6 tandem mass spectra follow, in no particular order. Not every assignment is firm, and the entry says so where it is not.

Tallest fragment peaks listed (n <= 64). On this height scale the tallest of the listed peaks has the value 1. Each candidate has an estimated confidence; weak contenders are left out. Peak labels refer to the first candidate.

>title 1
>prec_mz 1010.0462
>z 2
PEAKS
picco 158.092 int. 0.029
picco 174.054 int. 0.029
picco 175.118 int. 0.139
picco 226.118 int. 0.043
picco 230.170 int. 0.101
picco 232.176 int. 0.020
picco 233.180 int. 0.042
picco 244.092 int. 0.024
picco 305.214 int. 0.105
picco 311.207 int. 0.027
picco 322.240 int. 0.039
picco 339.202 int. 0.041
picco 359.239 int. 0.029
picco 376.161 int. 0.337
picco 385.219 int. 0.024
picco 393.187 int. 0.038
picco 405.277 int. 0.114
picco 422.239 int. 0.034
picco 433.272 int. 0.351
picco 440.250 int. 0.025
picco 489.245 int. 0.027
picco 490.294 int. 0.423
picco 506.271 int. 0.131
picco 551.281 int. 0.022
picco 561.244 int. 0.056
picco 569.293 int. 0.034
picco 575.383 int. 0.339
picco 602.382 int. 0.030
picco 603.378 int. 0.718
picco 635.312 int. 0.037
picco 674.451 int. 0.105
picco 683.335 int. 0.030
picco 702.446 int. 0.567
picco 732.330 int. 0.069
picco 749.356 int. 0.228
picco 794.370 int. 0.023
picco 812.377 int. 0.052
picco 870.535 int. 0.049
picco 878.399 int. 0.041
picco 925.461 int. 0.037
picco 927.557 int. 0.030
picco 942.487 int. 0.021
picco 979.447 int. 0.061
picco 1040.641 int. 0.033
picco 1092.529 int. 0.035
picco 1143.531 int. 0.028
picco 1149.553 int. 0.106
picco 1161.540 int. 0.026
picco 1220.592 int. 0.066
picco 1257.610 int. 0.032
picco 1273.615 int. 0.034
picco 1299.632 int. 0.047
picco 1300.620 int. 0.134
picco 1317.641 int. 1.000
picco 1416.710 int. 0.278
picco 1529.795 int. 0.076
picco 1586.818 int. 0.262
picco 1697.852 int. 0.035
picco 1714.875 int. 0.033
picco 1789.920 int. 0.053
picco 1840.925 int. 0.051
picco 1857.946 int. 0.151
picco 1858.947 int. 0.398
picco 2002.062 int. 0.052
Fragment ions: y1 +R at 175.118 | y2 +W[+31.9898] at 393.187 | y3 +L at 506.271 | y4 +E at 635.312 | y5 +N at 749.356 | y6 +E at 878.399 | y7 +T at 979.447 | y8 +L at 1092.529 | y9 +G at 1149.553 | y10 +A at 1220.592 | y11 +P at 1317.641 | y12 +V at 1416.710 | y13 +I at 1529.795 | y14 +G at 1586.818 | b1 +[+304.2071]-Q at 433.272 | b2 +G at 490.294 | b3 +I at 603.378 | b4 +V at 702.446 | b6 +PA at 870.535 | b7 +G at 927.557 | b8 +L at 1040.641 | y1-NH3 at 158.092 | y2-NH3 at 376.161 | y3-NH3 at 489.245 | y5-NH3 at 732.330 | y11-H2O at 1299.632 | y11-NH3 at 1300.620 | a1 at 405.277 | a3 at 575.383 | a4 at 674.451 | internal PAG at 226.118 | internal EN at 244.092 | internal PAGL at 339.202 | internal PAGLT at 440.250 | internal PAGLTE at 569.293 | tag ion at 305.214
Proposed sequence: [+304.2071]-QGIVPAGLTENELW[+31.9898]R, probable, 90%

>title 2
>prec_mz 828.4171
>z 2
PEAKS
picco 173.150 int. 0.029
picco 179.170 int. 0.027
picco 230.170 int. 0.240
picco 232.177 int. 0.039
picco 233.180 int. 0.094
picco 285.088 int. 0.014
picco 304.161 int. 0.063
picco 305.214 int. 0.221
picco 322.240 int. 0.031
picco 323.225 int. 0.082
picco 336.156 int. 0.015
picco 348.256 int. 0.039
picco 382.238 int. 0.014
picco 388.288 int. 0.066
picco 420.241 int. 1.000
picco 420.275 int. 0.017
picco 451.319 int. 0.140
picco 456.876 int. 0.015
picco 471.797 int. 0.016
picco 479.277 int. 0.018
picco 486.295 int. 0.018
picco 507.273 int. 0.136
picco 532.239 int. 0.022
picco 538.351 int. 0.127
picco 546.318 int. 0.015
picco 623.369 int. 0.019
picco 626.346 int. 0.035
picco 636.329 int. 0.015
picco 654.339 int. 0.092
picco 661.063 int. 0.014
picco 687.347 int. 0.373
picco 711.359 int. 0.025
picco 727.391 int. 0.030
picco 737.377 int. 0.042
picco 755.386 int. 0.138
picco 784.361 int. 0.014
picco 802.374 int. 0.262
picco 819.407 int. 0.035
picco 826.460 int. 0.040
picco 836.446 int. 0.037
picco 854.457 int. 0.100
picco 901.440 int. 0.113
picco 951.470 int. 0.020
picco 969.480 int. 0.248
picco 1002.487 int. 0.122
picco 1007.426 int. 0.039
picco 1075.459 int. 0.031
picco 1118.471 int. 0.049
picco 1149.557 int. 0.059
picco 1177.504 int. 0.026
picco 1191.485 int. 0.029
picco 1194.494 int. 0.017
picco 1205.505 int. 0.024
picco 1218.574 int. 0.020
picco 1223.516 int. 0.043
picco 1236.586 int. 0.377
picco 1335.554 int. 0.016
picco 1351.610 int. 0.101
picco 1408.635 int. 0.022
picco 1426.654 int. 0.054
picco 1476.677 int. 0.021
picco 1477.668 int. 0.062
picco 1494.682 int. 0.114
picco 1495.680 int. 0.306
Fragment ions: y1 +K[+304.2071] at 451.319 | y2 +S at 538.351 | y3 +C[+45.9877] at 687.347 | y4 +D at 802.374 | y5 +V at 901.440 | y6 +T at 1002.487 | y7 +F at 1149.557 | y8 +S at 1236.586 | b1 +[+304.2071]-N[+0.9840] at 420.241 | b2 +S at 507.273 | b3 +F at 654.339 | b4 +T at 755.386 | b5 +V at 854.457 | b6 +D at 969.480 | b7 +C[+45.9877] at 1118.471 | b8 +S at 1205.505 | y4-H2O at 784.361 | y8-H2O at 1218.574 | b3-H2O at 636.329 | b4-H2O at 737.377 | b5-H2O at 836.446 | b6-H2O at 951.470 | a2 at 479.277 | a3 at 626.346 | a4 at 727.391 | a5 at 826.460 | p-H2O²⁺ at 819.407 | internal SFT at 336.156 | tag ion at 305.214
Proposed sequence: [+304.2071]-N[+0.9840]SFTVDC[+45.9877]SK[+304.2071], probable, 90%

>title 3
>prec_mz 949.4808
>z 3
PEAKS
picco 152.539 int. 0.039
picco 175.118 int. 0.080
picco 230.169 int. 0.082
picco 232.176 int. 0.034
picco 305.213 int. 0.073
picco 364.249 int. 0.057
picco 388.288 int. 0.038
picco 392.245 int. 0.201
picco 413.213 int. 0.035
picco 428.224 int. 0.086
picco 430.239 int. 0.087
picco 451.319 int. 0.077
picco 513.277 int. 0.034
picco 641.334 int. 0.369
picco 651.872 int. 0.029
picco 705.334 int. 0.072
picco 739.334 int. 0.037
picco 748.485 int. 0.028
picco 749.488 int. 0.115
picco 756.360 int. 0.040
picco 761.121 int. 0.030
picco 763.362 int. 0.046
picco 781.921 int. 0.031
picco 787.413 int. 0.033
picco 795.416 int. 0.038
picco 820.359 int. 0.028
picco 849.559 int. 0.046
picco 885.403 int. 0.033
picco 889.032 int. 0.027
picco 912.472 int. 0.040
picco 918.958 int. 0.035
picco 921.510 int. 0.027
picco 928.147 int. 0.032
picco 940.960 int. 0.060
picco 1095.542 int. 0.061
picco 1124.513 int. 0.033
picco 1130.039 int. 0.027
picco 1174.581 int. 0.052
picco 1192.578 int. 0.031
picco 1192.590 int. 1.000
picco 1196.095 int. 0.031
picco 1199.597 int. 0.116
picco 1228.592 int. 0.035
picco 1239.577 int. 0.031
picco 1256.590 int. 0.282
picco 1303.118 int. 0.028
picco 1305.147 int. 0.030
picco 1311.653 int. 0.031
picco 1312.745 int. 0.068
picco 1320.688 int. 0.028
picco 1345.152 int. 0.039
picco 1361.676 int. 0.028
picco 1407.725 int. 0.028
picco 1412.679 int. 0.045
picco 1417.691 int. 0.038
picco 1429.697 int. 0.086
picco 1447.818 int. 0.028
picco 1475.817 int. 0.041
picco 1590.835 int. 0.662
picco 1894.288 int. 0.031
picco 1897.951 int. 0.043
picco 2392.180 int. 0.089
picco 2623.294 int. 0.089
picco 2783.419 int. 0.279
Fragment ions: y1 +R at 175.118 | y4 +PSA at 430.239 | y7 +GAM[+15.9949] at 705.334 | y8 +D at 820.359 | y12 at 1256.590 | b1 +[+304.2071]-S at 392.245 | b6 at 1312.745 | b7 +Y at 1475.817 | b8 +D at 1590.835 | y4-NH3 at 413.213 | y5-CH4SO at 513.277 | y7-CH4SO at 641.334 | y8-CH4SO at 756.360 | y9-CH4SO at 885.403 | y11-CH4SO at 1095.542 | y12-CH4SO at 1192.590 | b8-NH3²⁺ at 787.413 | a1 at 364.249 | a7 at 1447.818 | p-CH4SO³⁺ at 928.147 | internal PW[+3.9949]SNK[+304.2071] at 921.510 | tag ion at 305.213
Proposed sequence: [+304.2071]-SPW[+3.9949]SNK[+304.2071]YDPPLEDGAM[+15.9949]PSAR, outside chance, 35%

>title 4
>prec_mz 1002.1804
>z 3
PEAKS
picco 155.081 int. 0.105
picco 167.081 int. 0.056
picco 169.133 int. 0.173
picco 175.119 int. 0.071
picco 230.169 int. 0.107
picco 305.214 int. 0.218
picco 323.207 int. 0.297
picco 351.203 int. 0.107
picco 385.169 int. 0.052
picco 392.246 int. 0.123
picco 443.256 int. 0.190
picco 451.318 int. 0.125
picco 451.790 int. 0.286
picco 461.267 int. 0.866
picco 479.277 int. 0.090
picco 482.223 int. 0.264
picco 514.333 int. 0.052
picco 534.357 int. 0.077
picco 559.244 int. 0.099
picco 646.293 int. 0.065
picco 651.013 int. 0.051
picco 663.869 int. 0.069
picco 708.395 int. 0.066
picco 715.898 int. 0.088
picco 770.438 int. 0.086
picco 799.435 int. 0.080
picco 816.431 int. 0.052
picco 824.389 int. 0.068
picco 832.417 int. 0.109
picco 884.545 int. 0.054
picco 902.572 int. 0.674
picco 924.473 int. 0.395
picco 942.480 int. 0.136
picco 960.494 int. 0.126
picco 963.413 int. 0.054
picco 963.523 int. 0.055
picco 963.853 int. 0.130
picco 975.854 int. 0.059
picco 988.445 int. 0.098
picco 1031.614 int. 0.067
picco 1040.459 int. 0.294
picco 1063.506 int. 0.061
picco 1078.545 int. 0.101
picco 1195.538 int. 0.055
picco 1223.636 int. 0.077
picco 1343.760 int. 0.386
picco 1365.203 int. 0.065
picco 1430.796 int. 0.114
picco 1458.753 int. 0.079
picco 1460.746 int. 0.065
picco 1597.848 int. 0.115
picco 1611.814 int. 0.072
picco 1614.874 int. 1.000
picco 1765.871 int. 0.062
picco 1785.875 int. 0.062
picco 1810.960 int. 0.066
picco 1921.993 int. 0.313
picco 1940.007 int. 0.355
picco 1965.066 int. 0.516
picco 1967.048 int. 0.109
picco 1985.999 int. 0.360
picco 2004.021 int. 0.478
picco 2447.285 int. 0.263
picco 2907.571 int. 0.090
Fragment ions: y1 +R at 175.119 | y5 at 902.572 | y5²⁺ at 451.790 | y6 +E at 1031.614 | y9 +PSQ at 1343.760 | y10 +S at 1430.796 | y10²⁺ at 715.898 | y12 +PS at 1614.874 | y16 at 1965.066 | y21²⁺ at 1223.636 | b1 +[+304.2071]-S at 392.246 | b2 +S[+79.9663] at 559.244 | b5 +PPA at 824.389 | b7 +TD at 1040.459 | y9-NH3²⁺ at 663.869 | y12-NH3 at 1597.848 | b2-H3PO4 at 461.267 | b7-H3PO4 at 942.480 | internal PG at 155.081 | internal PGPV at 351.203 | internal PATD at 385.169 | internal PPATD at 482.223 | internal TK[+304.2071] at 534.357 | tag ion at 305.214
Proposed sequence: [+304.2071]-SS[+79.9663]PPATDPGPVPSSPSQEPPTK[+304.2071]R, probable, 90%

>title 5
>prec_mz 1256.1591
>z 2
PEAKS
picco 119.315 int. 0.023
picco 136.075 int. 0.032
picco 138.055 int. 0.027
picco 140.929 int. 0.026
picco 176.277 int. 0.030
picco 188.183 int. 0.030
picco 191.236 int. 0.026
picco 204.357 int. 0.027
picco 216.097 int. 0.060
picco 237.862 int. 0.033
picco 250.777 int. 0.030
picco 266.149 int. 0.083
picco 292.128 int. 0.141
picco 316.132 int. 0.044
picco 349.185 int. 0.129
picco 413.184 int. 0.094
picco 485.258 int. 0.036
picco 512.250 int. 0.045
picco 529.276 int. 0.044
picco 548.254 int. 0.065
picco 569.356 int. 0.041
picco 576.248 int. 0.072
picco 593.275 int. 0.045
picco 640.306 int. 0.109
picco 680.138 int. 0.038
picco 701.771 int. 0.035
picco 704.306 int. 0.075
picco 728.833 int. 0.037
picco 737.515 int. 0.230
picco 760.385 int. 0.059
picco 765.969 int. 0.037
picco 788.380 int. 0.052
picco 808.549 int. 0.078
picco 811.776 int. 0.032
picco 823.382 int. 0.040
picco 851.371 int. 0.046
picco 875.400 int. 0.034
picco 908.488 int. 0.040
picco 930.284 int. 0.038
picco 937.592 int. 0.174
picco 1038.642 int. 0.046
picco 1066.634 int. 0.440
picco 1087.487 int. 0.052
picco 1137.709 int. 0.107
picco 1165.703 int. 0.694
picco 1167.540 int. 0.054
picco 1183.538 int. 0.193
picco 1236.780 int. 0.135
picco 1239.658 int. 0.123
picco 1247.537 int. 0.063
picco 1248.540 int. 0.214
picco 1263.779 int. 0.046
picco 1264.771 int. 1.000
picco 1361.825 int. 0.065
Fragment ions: y10 at 1247.537 | b1 +[+304.2071]-K[+304.2071] at 737.515 | b2 +A at 808.549 | b3 +E at 937.592 | b4 +E at 1066.634 | b5 +V at 1165.703 | b6 +V at 1264.771 | b7 +P at 1361.825 | y2-H2O at 292.128 | y10-CH4SO at 1183.538 | a4 at 1038.642 | a5 at 1137.709 | a6 at 1236.780 | internal SQ at 216.097 | internal PPA at 266.149 | internal PAM[+15.9949] at 316.132 | internal PPAM[+15.9949] at 413.184 | internal PPAM[+15.9949]Y at 576.248 | internal PPAM[+15.9949]YQ at 704.306 | imm. Y at 136.075
Proposed sequence: [+304.2071]-K[+304.2071]AEEVVPPAM[+15.9949]YQFSQY, favoured, 70%; alternatively [+304.2071]-K[+304.2071]AEEVVPP[+15.9949]AMYQFSQY, outside chance, 5%

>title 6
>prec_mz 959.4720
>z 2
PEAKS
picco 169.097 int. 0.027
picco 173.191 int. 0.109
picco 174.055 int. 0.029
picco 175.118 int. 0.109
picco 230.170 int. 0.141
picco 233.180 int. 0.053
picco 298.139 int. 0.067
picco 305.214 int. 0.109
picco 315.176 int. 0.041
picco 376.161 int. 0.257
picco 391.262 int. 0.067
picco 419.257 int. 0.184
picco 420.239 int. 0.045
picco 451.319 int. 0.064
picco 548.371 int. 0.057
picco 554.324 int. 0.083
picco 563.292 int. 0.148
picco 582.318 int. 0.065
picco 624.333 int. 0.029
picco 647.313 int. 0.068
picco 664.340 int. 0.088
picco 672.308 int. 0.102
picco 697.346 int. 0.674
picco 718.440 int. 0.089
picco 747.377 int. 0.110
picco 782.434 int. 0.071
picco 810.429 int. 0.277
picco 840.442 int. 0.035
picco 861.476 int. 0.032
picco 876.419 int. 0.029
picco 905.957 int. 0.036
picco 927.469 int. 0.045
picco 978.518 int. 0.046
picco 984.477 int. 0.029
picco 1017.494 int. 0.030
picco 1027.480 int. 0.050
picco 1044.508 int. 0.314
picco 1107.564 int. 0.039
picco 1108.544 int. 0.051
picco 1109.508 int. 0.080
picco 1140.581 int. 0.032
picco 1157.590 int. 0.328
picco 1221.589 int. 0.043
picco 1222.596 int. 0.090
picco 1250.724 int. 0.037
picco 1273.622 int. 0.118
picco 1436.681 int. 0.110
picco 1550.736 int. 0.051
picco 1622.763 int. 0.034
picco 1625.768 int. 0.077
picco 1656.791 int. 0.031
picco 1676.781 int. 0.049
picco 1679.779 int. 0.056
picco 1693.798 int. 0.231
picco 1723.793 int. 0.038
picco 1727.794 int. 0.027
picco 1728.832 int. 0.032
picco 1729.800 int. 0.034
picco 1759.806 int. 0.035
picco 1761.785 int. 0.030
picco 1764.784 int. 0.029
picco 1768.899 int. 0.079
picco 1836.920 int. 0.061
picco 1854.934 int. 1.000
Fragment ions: y1 +R at 175.118 | y4 +GLW[+31.9898] at 563.292 | y5 +T at 664.340 | y10 at 1221.589 | b1 +[+304.2071]-N at 419.257 | b2 +Y at 582.318 | b3 +D at 697.346 | b4 +I at 810.429 | b6 +PA at 978.518 | b7 +E at 1107.564 | y2-NH3 at 376.161 | y5-NH3 at 647.313 | y6-CH4SO at 747.377 | y7-CH4SO at 876.419 | y9-CH4SO at 1044.508 | y10-CH4SO at 1157.590 | a1 at 391.262 | a2 at 554.324 | a4 at 782.434 | p-CH4SO²⁺ at 927.469 | internal PAE at 298.139 | tag ion at 305.214
Proposed sequence: [+304.2071]-NYDIPAEM[+15.9949]TGLW[+31.9898]R, probable, 90%

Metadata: In terms of species, the sample is from Mus musculus. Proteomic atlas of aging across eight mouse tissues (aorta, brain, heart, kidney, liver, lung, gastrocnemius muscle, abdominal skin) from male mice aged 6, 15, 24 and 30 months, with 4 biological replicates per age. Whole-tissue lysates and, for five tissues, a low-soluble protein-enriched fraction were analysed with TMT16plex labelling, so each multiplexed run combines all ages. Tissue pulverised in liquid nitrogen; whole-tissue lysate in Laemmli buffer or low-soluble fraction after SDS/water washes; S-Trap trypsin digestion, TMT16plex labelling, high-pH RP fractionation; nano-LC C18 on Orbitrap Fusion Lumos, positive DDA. Proteins were proteolysed with trypsin. Acquisition instrument: Orbitrap Fusion Lumos.